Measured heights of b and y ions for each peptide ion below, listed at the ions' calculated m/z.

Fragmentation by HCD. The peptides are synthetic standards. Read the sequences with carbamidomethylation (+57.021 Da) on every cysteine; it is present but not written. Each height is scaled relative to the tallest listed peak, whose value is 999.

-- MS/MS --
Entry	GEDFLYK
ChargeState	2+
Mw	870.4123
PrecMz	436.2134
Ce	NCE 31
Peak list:
147.1128:433 y1+;187.0713:472 b2+;302.0983:210 b3+;310.1761:999 y2+;423.2602:182 y3+;570.3286:169 y4+;685.3555:478 y5+

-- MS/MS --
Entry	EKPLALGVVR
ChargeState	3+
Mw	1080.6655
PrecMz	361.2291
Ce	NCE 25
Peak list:
175.1190:91 y1+;187.1315:14 y3++;215.6423:6 y4++;258.1448:36 b2+;272.1843:51 y5++;274.1874:212 y2+;373.2558:112 y3+;412.7713:6 y8++
430.2773:999 y4+;468.2816:26 b4+;476.8188:4 y9++;539.3188:184 b5+;543.3613:156 y5+;614.3984:24 y6+;652.4028:5 b6+;709.4243:11 b7+

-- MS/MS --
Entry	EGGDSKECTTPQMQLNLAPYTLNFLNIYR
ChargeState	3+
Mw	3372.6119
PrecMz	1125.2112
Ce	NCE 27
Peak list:
175.1190:44 y1+;338.1823:73 y2+;359.1198:14 b4+;451.2664:35 y3+;565.3093:79 y4+;574.2467:36 b6+;645.7670:35 b12++;678.3933:80 y5+
703.2893:55 b7+;707.3799:299 y11++;711.2872:37 b13++;742.8984:70 y12++;775.3165:72 b14++;825.4617:126 y6+;831.8585:72 b15++;863.3199:27 b8+
888.8800:87 b16++;939.5047:121 y7+;945.4221:158 b17++;964.3677:45 b9+;980.9406:73 b18++;1052.5887:82 y8+;1065.4153:216 b10+;1153.6365:88 y9+
1155.1091:34 y19++;1290.5266:37 b12+;1316.6997:52 y10+;1413.7526:999 y11+;1421.5671:42 b13+;1484.7897:253 y12+;1549.6257:26 b14+;1597.8737:49 y13+
1711.9166:47 y14+

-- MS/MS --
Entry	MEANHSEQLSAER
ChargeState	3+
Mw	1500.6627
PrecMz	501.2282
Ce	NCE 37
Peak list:
175.1190:817 y1+;261.0904:192 b2+;304.1616:94 y2+;335.6343:51 b6++;375.1987:287 y3+;462.2307:999 y4+;528.7571:347 y9++;575.3148:485 y5+
585.7785:80 y10++;621.2971:103 y11++;685.8184:98 y12++;703.3734:346 y6+;799.3040:62 b7+;832.4159:427 y7+;919.4479:815 y8+;927.3625:111 b8+
1056.5068:92 y9+

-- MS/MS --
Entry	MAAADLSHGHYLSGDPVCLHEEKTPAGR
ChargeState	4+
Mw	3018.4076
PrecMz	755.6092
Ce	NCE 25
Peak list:
175.1190:53 y1+;203.0849:396 b2+;274.1220:256 b3+;345.1591:45 b4+;400.2303:97 y4+;460.1860:66 b5+;496.2244:107 b10++;498.5892:45 y13+++
501.2780:55 y5+;512.7621:44 y9++;569.3042:27 y10++;577.7560:197 b11++;629.3729:43 y6+;634.2980:85 b12++;649.3195:94 y11++;660.3021:22 b7+
677.8141:50 b13++;706.3248:57 b14++;741.6919:27 y20+++;747.3801:999 y13++;758.4155:71 y7+;763.8383:100 b15++;787.3782:72 y21+++;804.8936:51 y14++
812.3646:27 b16++;816.3889:106 y22+++;833.4043:149 y15++;854.0836:109 y23+++;876.9203:357 y16++;887.4581:115 y8+;892.4259:369 y24+++;906.4197:22 b25+++
916.1049:395 y25+++;933.4623:195 y17++;939.7839:830 y26+++;963.4630:400 y27+++;991.4414:76 b10+;1014.9940:98 y18++;1024.5171:67 y9+;1083.5234:33 y19++
1112.0342:75 y20++;1137.6011:37 y10+;1180.5636:32 y21++;1297.6317:24 y11+

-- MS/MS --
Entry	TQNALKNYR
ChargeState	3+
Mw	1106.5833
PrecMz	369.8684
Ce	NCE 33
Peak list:
175.1190:586 y1+;230.1135:104 b2+;290.6637:95 y4++;338.1823:299 y2+;344.1565:57 b3+;347.2057:115 y5++;382.7243:142 y6++;415.1936:30 b4+
439.7458:77 y7++;452.2252:999 y3+;580.3202:933 y4+;693.4042:417 y5+;764.4413:264 y6+;878.4843:76 y7+

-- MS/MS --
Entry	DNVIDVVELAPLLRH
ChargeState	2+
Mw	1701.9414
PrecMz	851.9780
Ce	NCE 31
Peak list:
156.0768:68 y1+;230.0771:948 b2+;312.1779:82 y2+;329.1456:999 b3+;410.2636:2 y7++;425.2619:37 y3+;442.2296:173 b4+;474.7849:6 y8++
524.3191:11 y9++;557.2566:249 b5+;573.8533:15 y10++;631.3668:22 y11++;635.3987:645 y5+;656.3250:220 b6+;687.9088:47 y12++;706.4359:467 y6+
737.4431:12 y13++;755.3934:62 b7+;794.4645:11 y14++;819.5200:311 y7+;884.4360:69 b8+;948.5625:494 y8+;997.5201:23 b9+;1047.6310:528 y9+
1068.5571:15 b10+;1146.6993:171 y10+;1261.7263:437 y11+;1374.8103:165 y12+;1473.8788:8 y13+;1547.8792:16 b14+

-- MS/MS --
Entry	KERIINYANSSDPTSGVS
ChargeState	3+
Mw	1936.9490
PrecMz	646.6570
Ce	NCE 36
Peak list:
106.0499:222 y1+;205.1183:95 y2+;258.1448:36 b2+;459.2638:38 b7++;494.7823:126 b8++;547.2722:38 y6+;551.8038:137 b9++;595.3198:98 b10++
638.8359:63 b11++;640.4141:88 b5+;696.3493:999 b12++;744.8757:49 b13++;754.4570:77 b6+;795.3995:53 b14++;867.4263:139 b16++;905.4343:32 y17++
917.5203:48 b7+;988.5574:81 b8+;1391.6914:107 b12+

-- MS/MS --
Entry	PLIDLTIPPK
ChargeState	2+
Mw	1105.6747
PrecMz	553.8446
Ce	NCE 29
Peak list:
147.1128:29 y1+;211.1441:410 b2+;244.1656:130 y2+;324.2282:64 b3+;341.2183:999 y3+;439.2551:129 b4+;454.3024:32 y4+;552.3392:49 b5+
555.3501:31 y5+;653.3868:73 b6+;668.4341:70 y6+;766.4709:38 b7+;783.4611:221 y7+;863.5237:5 b8+;896.5452:453 y8+;1009.6292:151 y9+

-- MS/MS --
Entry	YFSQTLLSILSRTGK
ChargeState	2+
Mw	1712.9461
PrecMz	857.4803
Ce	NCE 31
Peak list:
147.1128:48 y1+;204.1343:65 y2+;305.1819:76 y3+;311.1390:330 b2+;398.1711:112 b3+;461.2831:94 y4+;526.2296:49 b4+;544.3453:20 y10++
548.3151:303 y5+;594.8691:47 y11++;627.2773:106 b5+;658.8984:89 y12++;661.3992:430 y6+;702.4145:422 y13++;740.3614:97 b6+;774.4832:282 y7+
775.9487:119 y14++;853.4454:32 b7+;861.5153:999 y8+;940.4775:24 b8+;974.5993:748 y9+;1087.6833:404 y10+;1188.7311:350 y11+;1316.7897:78 y12+
1403.8217:272 y13+;1409.7787:24 b12+;1567.8479:11 b14+

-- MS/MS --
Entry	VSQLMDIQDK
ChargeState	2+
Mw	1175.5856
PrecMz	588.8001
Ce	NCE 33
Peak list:
147.1128:999 y1+;187.1077:578 b2+;262.1397:240 y2+;315.1663:309 b3+;390.1983:454 y3+;428.2504:111 b4+;503.2824:460 y4+;559.2908:145 b5+
618.3093:628 y5+;749.3498:861 y6+;862.4339:750 y7+;990.4924:172 y8+;1077.5245:279 y9+